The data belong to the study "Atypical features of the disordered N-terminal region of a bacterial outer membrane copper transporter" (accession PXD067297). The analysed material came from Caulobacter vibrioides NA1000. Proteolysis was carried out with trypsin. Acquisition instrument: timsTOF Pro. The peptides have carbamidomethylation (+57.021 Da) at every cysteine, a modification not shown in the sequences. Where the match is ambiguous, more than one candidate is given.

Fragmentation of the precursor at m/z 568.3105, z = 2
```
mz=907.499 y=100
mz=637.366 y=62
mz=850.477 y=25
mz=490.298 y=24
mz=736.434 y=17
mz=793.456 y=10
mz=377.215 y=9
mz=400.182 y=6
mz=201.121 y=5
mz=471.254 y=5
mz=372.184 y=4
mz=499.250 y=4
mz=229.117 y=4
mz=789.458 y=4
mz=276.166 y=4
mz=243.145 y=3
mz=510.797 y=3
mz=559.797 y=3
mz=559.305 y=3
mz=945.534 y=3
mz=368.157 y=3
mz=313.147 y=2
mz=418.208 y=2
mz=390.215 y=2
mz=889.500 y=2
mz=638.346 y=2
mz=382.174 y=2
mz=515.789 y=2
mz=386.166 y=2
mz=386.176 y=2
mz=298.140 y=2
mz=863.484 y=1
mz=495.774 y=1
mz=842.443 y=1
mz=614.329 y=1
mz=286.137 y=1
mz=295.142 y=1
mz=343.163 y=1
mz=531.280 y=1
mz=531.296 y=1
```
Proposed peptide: DLGGGVFLTTR
Match confidence: 99%
Elemental formula: C50H82N14O16
Mass error: +2.7 ppm
Cleavages seen: 9 of 10
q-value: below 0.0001
Protein's organism: Caulobacter vibrioides
Order not shown by the fragments: T10-R11
Annotated peaks: 201.121 a2, 229.117 b2, 276.166 y2, 286.137 b3, 343.163 b4, 372.184 a5, 377.215 y3, 382.174 b5-H2O, 400.182 b5, 471.254 a6, 490.298 y4, 499.250 b6, 510.797 y10(2+), 559.305 prec-H2O(2+), 559.797 prec-NH3(2+), 637.366 y5, 736.434 y6, 793.456 y7, 842.443 b9-H2O, 850.477 y8, 907.499 y9